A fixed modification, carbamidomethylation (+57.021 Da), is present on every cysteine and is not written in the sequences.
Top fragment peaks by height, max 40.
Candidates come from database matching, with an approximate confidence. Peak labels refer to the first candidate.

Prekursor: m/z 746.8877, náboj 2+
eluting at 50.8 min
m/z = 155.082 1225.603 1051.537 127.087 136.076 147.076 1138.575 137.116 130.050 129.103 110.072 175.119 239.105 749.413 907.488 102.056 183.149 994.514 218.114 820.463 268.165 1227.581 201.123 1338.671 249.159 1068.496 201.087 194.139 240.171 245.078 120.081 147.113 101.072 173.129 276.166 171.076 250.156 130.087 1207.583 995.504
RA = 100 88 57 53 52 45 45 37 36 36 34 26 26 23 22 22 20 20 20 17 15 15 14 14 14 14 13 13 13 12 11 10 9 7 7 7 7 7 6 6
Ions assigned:
mz,ion
175.119,y1 +R
276.166,y2 +T
749.413,y7
907.488,y9 +SA
994.514,y10 +S
1051.537,y11 +G
1138.575,y12 +S
1225.603,y13 +S
1338.671,y14 +I
155.082,b2 +GP
268.165,b3 +I
1207.583,y13-H2O
250.156,b3-H2O
127.087,a2
240.171,a3
173.129,int(IS-CO)
201.123,int(IS)
Leading candidate: GPISSGSSASSVTVTR
Confidence: confident
Mods: none; Formula: C60H105N19O25; Error: +5.3 ppm; Share of listed intensity explained: 52%; Bond coverage: 9 of 15; Source protein: Prelamin-A/C (LMNA, P02545); Position in protein: 609-624; Organism: Homo sapiens; Measured neutral mass: 1491.761 Da; Order taken from the database: G1-P2, S8-A9, S10-V14

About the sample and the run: Sampled organism(s): Homo sapiens. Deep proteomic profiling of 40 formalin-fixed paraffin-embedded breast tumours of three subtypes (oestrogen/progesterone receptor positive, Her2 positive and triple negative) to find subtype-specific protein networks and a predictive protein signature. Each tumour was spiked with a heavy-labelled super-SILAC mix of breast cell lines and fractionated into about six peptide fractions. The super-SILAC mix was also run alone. Experimental condition: material: breast tumour tissue (FFPE) spiked with super-SILAC mix. Dissociation method: HCD.